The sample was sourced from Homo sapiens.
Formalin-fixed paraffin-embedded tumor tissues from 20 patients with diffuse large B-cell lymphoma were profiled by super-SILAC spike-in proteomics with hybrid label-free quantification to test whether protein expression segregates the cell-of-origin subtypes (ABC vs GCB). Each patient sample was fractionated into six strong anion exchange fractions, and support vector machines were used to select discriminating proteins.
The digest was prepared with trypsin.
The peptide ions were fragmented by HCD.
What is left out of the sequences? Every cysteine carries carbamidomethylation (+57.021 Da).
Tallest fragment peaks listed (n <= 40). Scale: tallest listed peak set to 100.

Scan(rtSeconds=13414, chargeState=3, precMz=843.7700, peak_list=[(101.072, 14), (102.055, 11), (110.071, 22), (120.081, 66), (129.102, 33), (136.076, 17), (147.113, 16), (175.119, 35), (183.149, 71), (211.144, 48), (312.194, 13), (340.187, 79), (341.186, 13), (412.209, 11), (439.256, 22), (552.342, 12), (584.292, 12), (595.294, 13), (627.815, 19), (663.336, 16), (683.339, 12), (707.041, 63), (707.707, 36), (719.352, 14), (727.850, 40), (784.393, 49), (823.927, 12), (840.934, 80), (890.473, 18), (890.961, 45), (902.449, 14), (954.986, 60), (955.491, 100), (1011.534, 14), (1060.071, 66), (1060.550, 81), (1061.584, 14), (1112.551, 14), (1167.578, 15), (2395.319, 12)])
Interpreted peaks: {"y1 +R": 175.119, "y8": 955.491, "y10 +PD": 1167.578, "y10++": 584.292, "y11++ +S": 627.815, "y12++ +A": 663.336, "y13++ +E": 727.850, "y14++ +L": 784.393, "y15++ +L": 840.934, "y16++ +V": 890.473, "y17++ +E": 954.986, "y18++ +L": 1011.534, "y19++ +P": 1060.071, "y19+++": 707.041, "y13-NH3++": 719.352, "int LP-CO": 183.149, "int LP": 211.144, "int PLE": 340.187, "int PLEV": 439.256, "imm Q": 101.072, "imm E": 102.055, "imm H": 110.071}
Candidate: [Gln->pyro-Glu]-QWLPLEVLLEASPDHATSQQKR 0.90
Mods: cyclisation to pyroglutamate on the N-terminus
Precursor error: -5.6 ppm
Share of listed intensity explained: 67%
Bond coverage: 12 of 21
From protein: WD repeat- and FYVE domain-containing protein 4 (WDFY4, Q6ZS81)
Residues whose order the peaks leave open: Q1-L3, P13-D14, H15-K21